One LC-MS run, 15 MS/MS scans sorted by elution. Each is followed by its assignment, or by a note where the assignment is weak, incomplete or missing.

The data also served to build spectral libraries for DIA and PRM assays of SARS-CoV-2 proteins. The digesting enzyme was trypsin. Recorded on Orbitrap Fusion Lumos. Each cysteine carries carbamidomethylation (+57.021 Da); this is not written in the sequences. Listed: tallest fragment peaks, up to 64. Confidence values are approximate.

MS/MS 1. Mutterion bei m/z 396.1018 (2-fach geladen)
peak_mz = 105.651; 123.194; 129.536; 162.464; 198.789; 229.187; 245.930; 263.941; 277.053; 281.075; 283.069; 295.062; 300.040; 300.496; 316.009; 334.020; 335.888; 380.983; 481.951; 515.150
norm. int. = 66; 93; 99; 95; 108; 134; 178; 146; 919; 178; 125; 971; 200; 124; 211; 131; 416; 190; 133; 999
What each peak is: no ion series assigned
Proposed peptides: unassigned

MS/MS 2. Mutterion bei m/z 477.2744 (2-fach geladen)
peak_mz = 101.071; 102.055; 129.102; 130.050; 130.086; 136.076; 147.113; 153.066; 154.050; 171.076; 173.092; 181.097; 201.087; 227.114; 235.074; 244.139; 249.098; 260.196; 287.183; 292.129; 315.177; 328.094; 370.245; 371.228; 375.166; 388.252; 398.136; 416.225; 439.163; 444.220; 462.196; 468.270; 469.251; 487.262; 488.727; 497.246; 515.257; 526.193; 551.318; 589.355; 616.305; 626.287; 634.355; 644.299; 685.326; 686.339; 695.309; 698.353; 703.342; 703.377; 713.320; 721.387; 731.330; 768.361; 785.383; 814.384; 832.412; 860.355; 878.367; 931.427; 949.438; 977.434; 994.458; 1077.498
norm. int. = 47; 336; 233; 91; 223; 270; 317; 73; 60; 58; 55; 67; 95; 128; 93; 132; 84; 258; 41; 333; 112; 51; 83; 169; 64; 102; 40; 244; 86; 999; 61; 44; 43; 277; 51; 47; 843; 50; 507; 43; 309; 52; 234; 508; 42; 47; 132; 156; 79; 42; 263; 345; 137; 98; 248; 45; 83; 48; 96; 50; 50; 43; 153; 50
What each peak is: no ion series assigned
Proposed peptides: unidentified

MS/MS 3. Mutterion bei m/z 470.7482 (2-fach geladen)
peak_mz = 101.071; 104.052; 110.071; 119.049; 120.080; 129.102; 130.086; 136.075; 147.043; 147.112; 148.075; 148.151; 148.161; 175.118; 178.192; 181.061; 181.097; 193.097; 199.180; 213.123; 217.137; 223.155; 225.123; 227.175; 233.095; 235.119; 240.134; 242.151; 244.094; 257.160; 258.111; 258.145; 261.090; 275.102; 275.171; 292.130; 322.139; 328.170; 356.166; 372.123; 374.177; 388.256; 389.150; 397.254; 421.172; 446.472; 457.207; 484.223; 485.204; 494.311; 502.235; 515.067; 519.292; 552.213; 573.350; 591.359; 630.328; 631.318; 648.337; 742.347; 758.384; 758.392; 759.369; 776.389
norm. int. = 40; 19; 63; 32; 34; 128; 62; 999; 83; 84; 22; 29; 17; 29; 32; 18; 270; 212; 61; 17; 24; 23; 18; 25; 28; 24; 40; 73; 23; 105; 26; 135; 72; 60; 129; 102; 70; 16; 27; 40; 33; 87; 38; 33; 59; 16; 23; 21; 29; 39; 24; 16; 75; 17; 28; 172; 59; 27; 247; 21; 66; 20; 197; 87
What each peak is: no ion series assigned
Proposed peptides: no reliable match
Part of the spectrum fits: YQEMIQK (2+, m/z 470.23): y1 147.112, y2 275.171, b2 292.130, y3 388.256, b3 421.172, y4 519.292, b4 552.213, y5 648.337

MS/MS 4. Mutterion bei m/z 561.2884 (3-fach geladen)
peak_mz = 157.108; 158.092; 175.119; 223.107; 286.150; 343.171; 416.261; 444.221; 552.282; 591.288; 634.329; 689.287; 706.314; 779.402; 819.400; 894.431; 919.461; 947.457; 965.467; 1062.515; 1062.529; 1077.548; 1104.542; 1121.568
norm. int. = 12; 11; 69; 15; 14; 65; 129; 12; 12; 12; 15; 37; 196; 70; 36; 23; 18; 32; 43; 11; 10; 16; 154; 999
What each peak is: no ion series assigned
Proposed peptides: no peptide assigned

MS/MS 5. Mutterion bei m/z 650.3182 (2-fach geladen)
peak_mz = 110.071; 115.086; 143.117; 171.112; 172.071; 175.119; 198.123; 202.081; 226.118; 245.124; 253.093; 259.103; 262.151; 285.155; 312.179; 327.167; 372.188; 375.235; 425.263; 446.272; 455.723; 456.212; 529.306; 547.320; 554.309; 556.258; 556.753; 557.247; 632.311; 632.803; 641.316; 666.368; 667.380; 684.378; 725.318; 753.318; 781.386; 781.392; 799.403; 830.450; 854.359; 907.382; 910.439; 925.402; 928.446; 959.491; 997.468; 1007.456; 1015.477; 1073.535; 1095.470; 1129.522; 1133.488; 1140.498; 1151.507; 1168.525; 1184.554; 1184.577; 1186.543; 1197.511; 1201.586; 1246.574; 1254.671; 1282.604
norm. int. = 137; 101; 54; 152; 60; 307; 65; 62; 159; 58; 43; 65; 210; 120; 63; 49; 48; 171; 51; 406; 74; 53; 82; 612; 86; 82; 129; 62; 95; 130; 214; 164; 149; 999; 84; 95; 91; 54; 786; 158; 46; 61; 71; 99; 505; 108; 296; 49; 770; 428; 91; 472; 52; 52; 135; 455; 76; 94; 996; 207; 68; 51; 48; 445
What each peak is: no ion series assigned
Proposed peptides: unassigned

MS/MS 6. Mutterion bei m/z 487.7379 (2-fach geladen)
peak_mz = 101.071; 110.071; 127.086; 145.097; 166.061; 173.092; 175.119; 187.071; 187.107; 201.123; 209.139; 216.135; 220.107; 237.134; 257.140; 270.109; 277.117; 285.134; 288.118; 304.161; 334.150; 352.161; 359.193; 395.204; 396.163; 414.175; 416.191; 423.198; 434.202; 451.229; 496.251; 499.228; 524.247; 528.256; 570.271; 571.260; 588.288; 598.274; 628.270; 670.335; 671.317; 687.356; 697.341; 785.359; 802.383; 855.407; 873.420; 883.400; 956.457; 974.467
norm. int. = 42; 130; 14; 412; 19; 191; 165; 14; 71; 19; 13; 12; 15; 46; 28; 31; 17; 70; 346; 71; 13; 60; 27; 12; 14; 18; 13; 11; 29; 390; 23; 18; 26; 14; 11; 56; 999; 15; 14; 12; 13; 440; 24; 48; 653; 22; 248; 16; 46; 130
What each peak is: {"175.119": "y1", "304.161": "y2", "451.229": "y3", "588.288": "y4", "524.247": "b5", "671.317": "b6", "434.202": "y3-NH3", "571.260": "y4-NH3", "201.123": "a2", "496.251": "a5", "974.467": "precursor", "396.163": "internal HFE-H2O", "414.175": "internal HFE", "110.071": "imm. H"}
Proposed peptides:
1) DLASHFER - toss-up

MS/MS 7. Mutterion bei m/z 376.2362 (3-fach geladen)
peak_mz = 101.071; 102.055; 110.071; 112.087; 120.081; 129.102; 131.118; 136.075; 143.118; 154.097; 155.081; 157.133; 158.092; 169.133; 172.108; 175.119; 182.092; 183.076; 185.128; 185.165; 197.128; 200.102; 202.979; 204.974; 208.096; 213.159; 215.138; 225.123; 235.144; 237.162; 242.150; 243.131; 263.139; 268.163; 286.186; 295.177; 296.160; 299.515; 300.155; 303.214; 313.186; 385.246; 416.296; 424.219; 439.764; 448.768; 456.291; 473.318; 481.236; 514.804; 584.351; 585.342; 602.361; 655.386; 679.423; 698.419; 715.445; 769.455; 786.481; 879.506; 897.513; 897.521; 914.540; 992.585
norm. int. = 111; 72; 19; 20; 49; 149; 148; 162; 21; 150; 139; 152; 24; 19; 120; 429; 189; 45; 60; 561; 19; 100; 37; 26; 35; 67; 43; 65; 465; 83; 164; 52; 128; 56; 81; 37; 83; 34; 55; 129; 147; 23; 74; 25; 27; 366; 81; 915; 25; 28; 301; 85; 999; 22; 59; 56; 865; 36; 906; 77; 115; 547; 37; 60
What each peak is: no ion series assigned
Proposed peptides: unknown

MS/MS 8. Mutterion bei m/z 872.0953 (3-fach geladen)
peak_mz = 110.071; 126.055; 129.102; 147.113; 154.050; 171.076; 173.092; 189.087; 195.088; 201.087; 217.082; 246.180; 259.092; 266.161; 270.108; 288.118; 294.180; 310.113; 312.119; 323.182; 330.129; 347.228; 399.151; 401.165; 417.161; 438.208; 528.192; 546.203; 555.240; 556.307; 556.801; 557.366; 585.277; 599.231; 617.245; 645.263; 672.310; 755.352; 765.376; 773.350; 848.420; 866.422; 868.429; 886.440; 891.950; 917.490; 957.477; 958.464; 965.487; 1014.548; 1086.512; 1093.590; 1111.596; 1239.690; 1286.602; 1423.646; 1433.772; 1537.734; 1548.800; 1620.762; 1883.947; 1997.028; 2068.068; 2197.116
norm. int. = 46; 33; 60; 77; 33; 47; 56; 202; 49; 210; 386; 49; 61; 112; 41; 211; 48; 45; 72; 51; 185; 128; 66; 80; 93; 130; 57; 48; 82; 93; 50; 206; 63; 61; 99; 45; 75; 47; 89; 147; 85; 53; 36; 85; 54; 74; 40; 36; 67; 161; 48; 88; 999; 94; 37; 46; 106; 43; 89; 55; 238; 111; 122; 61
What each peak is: no ion series assigned
Proposed peptides: none found

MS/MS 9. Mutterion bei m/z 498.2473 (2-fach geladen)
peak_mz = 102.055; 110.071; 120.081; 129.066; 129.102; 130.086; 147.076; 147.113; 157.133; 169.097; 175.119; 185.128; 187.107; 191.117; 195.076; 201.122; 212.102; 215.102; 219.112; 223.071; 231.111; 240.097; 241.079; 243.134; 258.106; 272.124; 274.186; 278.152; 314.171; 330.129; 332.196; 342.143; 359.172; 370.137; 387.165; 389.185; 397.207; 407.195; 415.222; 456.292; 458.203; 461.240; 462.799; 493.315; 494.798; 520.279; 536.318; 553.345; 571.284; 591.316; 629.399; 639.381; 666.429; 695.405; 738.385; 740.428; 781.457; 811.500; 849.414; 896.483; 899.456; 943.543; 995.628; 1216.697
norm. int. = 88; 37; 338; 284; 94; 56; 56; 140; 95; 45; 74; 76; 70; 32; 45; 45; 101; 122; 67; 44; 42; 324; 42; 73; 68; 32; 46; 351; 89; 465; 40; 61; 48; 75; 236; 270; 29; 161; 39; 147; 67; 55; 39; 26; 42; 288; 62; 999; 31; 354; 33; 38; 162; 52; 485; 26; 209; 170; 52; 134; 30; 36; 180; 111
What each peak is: {"147.113": "y1", "278.152": "y2", "407.195": "y3", "520.279": "y4", "591.316": "y5", "738.385": "y6", "258.106": "b2", "129.102": "y1-H2O", "130.086": "y1-NH3", "389.185": "y3-H2O", "849.414": "y7-NH3", "240.097": "b2-H2O", "241.079": "b2-NH3", "387.165": "b3-H2O", "458.203": "b4-H2O", "571.284": "b5-H2O", "102.055": "a1", "157.133": "internal AL-CO", "185.128": "internal AL", "191.117": "internal FA-CO", "219.112": "internal FA", "243.134": "internal LE", "314.171": "internal ALE", "332.196": "internal FAL", "461.240": "internal FALE", "120.081": "imm. F"}
Proposed peptides:
1) EQFALEMK - near certain
Modified residues: none; Molecular formula: C44H70N10O14S; Precursor error: +0.7 ppm; Share of listed intensity explained: 48%; Bond coverage: 6 of 7; Stretches of unproven order: E1-Q2

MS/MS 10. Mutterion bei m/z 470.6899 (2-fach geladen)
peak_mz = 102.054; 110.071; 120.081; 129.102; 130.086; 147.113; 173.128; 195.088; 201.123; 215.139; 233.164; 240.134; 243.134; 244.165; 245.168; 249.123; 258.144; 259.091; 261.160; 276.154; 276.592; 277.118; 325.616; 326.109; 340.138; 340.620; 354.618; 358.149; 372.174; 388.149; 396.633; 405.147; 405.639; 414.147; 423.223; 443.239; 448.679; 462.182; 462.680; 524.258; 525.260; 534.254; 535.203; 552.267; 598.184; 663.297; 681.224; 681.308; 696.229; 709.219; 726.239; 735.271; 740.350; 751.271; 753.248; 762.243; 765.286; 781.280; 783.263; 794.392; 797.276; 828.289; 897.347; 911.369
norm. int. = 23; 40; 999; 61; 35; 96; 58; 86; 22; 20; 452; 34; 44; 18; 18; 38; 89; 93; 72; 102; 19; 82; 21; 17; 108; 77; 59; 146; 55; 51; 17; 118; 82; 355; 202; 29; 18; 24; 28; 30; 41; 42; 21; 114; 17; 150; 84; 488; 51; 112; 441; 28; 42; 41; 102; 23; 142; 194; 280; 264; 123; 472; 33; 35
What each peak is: no ion series assigned
Proposed peptides: none found

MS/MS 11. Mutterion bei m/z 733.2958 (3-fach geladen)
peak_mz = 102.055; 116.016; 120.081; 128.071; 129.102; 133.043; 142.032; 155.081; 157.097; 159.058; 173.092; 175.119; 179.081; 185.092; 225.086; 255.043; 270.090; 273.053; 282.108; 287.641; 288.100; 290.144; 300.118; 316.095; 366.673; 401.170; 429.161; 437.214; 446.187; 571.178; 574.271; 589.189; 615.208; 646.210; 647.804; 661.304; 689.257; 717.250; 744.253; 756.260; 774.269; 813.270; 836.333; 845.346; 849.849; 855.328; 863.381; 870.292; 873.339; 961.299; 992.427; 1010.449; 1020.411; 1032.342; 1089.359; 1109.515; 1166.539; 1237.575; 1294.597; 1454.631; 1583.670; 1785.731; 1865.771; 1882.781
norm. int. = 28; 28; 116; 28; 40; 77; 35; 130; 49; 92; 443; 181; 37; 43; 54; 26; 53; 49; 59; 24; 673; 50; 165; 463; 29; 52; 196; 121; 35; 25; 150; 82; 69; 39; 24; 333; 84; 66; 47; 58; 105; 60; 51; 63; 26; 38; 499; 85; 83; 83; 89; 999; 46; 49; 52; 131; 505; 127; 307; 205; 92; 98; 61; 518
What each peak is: no ion series assigned
Proposed peptides: not identified

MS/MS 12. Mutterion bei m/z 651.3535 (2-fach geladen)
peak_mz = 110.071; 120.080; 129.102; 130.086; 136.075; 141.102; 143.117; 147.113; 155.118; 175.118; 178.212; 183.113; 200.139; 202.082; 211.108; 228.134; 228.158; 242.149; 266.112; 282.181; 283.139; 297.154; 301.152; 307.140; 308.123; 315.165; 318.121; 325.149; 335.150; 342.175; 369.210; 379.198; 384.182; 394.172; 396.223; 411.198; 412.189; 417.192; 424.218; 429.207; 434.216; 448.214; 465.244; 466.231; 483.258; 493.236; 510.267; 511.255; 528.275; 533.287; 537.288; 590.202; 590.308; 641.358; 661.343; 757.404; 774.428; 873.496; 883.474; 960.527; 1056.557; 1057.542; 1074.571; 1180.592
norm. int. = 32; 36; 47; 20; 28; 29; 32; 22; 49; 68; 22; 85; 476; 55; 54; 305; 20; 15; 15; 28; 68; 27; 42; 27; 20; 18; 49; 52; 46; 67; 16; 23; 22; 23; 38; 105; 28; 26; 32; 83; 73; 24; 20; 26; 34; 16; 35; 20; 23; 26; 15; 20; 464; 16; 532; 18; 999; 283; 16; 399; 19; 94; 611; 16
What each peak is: no ion series assigned
Proposed peptides: no peptide assigned

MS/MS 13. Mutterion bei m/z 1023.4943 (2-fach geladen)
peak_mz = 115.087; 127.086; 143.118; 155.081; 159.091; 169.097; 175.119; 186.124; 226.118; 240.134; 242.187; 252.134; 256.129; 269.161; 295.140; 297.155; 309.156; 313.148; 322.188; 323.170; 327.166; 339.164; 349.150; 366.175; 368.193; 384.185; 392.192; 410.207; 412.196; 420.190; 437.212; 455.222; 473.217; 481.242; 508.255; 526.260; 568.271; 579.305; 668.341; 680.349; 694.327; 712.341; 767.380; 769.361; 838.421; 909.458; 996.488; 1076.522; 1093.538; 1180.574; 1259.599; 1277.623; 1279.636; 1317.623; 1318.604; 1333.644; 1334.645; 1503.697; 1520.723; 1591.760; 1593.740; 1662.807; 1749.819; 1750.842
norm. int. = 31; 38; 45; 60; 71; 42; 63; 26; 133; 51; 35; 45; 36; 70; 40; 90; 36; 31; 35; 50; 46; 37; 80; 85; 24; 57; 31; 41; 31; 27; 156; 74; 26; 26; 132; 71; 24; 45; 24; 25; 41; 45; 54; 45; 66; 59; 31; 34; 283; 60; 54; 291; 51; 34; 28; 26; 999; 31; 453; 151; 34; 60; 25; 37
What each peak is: no ion series assigned
Proposed peptides: unassigned

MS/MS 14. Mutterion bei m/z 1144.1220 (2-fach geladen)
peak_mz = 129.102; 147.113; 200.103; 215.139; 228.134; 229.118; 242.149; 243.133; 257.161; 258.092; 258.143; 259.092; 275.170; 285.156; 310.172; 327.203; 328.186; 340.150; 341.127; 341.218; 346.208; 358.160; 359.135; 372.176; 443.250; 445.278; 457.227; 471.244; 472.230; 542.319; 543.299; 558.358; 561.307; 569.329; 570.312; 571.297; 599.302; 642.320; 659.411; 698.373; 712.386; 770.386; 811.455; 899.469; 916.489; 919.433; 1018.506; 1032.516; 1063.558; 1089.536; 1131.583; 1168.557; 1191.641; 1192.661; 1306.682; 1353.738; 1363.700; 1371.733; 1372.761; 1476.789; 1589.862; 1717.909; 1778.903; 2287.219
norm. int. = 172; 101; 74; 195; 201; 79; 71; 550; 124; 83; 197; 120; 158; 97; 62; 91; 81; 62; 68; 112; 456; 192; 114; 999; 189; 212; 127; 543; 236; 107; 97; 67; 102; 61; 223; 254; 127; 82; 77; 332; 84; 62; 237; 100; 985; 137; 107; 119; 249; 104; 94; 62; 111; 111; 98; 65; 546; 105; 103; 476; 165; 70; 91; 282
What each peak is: {"147.113": "y1", "275.170": "y2", "346.208": "y3", "445.278": "y4", "558.358": "y5", "659.411": "y6", "916.489": "y8", "1063.558": "y9", "1191.641": "y10", "1306.682": "y11", "1363.700": "y12", "1476.789": "y13", "1589.862": "y14", "1717.909": "y15", "243.133": "b2", "372.176": "b3", "471.244": "b4", "570.312": "b5", "698.373": "b6", "811.455": "b7", "1371.733": "b12", "129.102": "y1-H2O", "257.161": "y2-H2O", "258.143": "y2-NH3", "899.469": "y8-NH3", "1353.738": "b12-H2O", "215.139": "a2", "443.250": "a4", "542.319": "a5", "2287.219": "precursor", "200.103": "internal AQ", "228.134": "internal VQ", "229.118": "internal EV", "242.149": "internal QI", "258.092": "internal PC", "259.092": "internal EE", "327.203": "internal VVQ", "328.186": "internal EVV", "340.150": "internal EEV-H2O", "341.127": "internal PCT-H2O", "341.218": "internal VQI", "358.160": "internal EEV", "359.135": "internal PCT", "457.227": "internal EEVV"}
Proposed peptides:
1) LEEVVQILGDKFPCTLVAQK - near certain
Modified residues: only the fixed ones; Molecular formula: C103H171N25O31S; Precursor error: +0.0 ppm; Share of listed intensity explained: 82%; Bond coverage: 17 of 19; Stretches of unproven order: L1-E2, P13-C14

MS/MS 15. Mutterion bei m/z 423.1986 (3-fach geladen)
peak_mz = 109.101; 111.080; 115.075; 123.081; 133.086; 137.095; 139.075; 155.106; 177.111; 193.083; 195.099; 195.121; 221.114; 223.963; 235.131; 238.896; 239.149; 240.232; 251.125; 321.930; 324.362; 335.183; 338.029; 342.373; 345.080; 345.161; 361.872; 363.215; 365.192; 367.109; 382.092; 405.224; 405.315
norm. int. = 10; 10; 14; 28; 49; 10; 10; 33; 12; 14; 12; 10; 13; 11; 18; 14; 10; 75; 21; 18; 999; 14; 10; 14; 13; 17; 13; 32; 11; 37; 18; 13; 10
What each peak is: no ion series assigned
Proposed peptides: no peptide assigned